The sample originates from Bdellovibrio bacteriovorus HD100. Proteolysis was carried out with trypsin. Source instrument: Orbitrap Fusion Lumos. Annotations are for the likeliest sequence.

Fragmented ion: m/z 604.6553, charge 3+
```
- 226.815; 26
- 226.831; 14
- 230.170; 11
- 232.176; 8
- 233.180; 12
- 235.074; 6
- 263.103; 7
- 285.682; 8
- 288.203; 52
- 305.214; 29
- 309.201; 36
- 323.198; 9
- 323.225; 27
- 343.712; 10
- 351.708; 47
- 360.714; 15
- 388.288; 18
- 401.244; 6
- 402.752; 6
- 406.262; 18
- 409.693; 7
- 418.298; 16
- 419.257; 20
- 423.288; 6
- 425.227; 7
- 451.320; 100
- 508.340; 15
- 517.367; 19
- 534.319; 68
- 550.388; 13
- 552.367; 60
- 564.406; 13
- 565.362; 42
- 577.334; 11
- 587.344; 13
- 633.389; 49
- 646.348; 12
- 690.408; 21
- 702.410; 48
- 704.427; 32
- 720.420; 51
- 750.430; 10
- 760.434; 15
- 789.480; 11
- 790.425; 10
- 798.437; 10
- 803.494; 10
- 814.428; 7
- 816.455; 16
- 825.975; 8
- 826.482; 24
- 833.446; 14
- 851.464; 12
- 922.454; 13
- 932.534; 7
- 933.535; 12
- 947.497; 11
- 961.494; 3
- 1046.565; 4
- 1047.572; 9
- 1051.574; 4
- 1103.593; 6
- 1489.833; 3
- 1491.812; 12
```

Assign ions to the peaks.
y_1 = 451.32 | y_2 = 552.37 | y_4 = 814.43 | y_5 = 961.49 | b_1 = 406.26 | b_2 = 534.32 | b_3 = 633.39 | b_4 = 720.42 | b_5 = 851.46 | y_4-CH4SO = 750.43 | b_4-H2O = 702.41 | b_5-H2O = 833.45 | intact tag = 305.21

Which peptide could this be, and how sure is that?
(+304.21)-TQVSMFDM(+15.99)TK(+304.21)
Conf.: 99%
Probable second peptide in the scan: (+304.21)-QATVVELTVGGK(+304.21) (3+), giving y_2 = 508.34 | y_3 = 565.36 | b_4 = 704.43 | b_5 = 803.49 | b_6 = 932.53